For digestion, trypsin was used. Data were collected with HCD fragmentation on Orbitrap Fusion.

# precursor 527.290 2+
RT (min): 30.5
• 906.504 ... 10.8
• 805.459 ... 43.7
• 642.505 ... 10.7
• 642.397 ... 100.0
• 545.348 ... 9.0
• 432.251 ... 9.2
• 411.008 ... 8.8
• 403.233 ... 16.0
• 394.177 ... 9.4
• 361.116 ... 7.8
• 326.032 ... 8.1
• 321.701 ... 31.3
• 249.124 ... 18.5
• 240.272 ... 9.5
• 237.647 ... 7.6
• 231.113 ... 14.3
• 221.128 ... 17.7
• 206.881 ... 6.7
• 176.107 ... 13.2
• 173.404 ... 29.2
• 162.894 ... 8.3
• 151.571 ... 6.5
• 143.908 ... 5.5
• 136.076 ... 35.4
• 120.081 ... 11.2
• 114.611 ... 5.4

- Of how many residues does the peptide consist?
  9 residues in total.

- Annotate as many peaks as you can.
  642.397 (y6); 805.459 (y7); 136.076 (imm(Y)); 321.701 (y6++); 249.124 (b2); 221.128 (a2); 403.233 (y7++); 231.113 (b2-H2O); 120.081 (imm(F)); 906.504 (y8); 394.177 (b3-H2O); 545.348 (y5)

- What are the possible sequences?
  1) FTYPLVGTR [firm, 99%]